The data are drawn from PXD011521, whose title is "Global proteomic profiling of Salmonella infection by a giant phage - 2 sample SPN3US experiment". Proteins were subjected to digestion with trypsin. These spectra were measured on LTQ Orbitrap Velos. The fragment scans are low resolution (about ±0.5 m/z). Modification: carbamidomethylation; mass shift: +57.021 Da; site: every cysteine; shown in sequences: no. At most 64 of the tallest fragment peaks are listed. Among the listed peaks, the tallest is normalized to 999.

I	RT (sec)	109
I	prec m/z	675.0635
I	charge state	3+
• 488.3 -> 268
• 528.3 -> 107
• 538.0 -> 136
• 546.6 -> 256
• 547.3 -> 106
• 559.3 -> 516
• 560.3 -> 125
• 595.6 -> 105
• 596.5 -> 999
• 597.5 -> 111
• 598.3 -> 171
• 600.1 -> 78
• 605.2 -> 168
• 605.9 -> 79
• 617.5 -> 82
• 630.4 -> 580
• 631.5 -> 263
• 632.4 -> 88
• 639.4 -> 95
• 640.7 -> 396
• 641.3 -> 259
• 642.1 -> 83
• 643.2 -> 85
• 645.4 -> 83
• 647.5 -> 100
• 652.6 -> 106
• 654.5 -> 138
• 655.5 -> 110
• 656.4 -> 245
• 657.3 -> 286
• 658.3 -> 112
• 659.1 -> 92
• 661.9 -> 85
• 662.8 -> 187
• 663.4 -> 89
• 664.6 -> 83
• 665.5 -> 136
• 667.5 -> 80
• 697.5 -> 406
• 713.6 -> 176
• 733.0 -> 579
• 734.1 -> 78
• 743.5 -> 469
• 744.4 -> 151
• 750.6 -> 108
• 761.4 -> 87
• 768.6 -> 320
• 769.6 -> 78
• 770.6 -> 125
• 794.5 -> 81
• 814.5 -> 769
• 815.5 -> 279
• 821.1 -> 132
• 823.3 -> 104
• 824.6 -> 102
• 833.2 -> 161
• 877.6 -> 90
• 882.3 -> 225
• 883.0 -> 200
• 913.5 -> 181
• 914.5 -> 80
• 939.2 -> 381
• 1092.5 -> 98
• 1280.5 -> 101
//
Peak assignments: 596.5 (b12-H2O++), 814.5 (y8), 630.4 (y6), 733.0 (b15++), 559.3 (y5), 743.5 (y7), 697.5 (b14++), 640.7 (b13++), 939.2 (b19++), 768.6 (b16++), 815.5 (y8 isotope), 488.3 (y4), 631.5 (y6 isotope), 883.0 (b18++), 913.5 (y9), 713.6 (y14++), 598.3 (b6), 605.2 (b12++), 833.2 (b17++), 744.4 (y7 isotope), 821.1 (y16++), 560.3 (y5 isotope), 770.6 (y15++), 877.6 (y17++), 794.5 (b8), 914.5 (y9 isotope)
Top candidate: VGIITNPVNTTVAIAAEVLK
Match probability: 99%
Not ruled out: n/a
PTMs: none
Formula: C91H159N23O28
Precursor mass error: -1.9 ppm
Explained intensity: 64%
Backbone bonds with an ion: 14 of 19
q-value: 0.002
Neutral mass: 2022.169 Da
Termini: one end was not made by the enzyme